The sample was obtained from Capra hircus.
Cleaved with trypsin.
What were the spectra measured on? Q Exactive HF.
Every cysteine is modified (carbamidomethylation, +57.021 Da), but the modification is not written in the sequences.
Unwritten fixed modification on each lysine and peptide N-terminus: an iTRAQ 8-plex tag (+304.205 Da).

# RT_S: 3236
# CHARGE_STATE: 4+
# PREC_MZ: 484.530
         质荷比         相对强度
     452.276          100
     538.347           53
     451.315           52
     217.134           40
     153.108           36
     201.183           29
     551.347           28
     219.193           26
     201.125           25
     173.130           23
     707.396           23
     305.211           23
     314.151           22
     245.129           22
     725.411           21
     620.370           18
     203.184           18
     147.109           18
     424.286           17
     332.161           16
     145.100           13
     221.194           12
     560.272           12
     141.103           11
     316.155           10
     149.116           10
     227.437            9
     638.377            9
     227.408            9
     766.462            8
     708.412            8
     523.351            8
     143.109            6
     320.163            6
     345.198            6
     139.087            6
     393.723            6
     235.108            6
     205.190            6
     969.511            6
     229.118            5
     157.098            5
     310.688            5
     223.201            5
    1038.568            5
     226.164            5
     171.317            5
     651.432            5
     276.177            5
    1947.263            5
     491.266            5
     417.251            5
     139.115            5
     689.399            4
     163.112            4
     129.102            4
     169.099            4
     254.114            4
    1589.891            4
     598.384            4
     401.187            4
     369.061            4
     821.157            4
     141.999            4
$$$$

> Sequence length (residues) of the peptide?
Residue count: 12.

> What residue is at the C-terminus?
It is lysine (K).

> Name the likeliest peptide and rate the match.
{"FVSSPFSLDLSK": "confident, 99%"}

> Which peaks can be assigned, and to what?
m/z 451.315: y1 +K
m/z 226.164: y1 2+
m/z 538.347: y2 +S
m/z 651.432: y3 +L
m/z 766.462: y4 +D
m/z 452.276: b1 +F
m/z 551.347: b2 +V
m/z 638.377: b3 +S
m/z 725.411: b4 +S
m/z 620.370: b3-H2O
m/z 707.396: b4-H2O
m/z 424.286: a1
m/z 523.351: a2
m/z 314.151: int SPF-H2O
m/z 332.161: int SPF
m/z 560.272: int PFSLD
m/z 305.211: intact tag

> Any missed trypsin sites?
Count: 0.

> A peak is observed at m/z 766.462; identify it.
The peak at m/z 766.462 is y4: the last 4 residues (DLSK), charge 1+.

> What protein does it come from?
Uncharacterized protein (LOC102189753, A0A452FKE5), residues 356 to 367; it is shared, with other genes numbering 1.